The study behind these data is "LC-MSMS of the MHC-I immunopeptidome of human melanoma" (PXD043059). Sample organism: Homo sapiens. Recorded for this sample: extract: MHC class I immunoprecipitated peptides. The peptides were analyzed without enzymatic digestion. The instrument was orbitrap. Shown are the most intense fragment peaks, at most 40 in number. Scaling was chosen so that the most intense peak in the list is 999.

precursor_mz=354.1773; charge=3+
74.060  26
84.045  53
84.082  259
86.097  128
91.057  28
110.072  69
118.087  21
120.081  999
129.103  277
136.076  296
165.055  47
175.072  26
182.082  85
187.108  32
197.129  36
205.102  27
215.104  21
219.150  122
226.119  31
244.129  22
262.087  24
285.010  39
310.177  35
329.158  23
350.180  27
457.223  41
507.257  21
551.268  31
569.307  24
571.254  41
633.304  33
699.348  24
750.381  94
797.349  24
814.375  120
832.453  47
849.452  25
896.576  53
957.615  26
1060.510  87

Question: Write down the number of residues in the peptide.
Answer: 8 residues.

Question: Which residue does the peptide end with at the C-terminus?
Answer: It is tyrosine (Y).

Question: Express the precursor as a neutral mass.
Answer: 1059.510 Da; that is (m/z − 1.00728) times 3.

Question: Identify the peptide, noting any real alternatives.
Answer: FVDKNM[Oxidation]KY, probability 0.99

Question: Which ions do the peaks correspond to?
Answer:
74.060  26 [?]
84.045  53 [?]
84.082  259 [imm. K-NH3]
86.097  128 [?]
91.057  28 [?]
110.072  69 [?]
118.087  21 [?]
120.081  999 [imm. F]
129.103  277 [?]
136.076  296 [imm. Y]
165.055  47 [?]
175.072  26 [?]
182.082  85 [y1]
187.108  32 [VD-CO internal]
197.129  36 [?]
205.102  27 [?]
215.104  21 [VD internal]
219.150  122 [a2]
226.119  31 [?]
244.129  22 [DK internal]
262.087  24 [NM[Oxidation] internal]
285.010  39 [?]
310.177  35 [y2]
329.158  23 [?]
350.180  27 [y5^2]
457.223  41 [y7^2]
507.257  21 [y4-CH4SO]
551.268  31 [?]
569.307  24 [?]
571.254  41 [y4]
633.304  33 [?]
699.348  24 [y5]
750.381  94 [y6-CH4SO]
797.349  24 [y6-NH3]
814.375  120 [y6]
832.453  47 [?]
849.452  25 [y7-CH4SO]
896.576  53 [?]
957.615  26 [?]
1060.510  87 [precursor]

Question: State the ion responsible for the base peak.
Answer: Ion imm. F is the peak at m/z 120.081: the immonium ion of phenylalanine.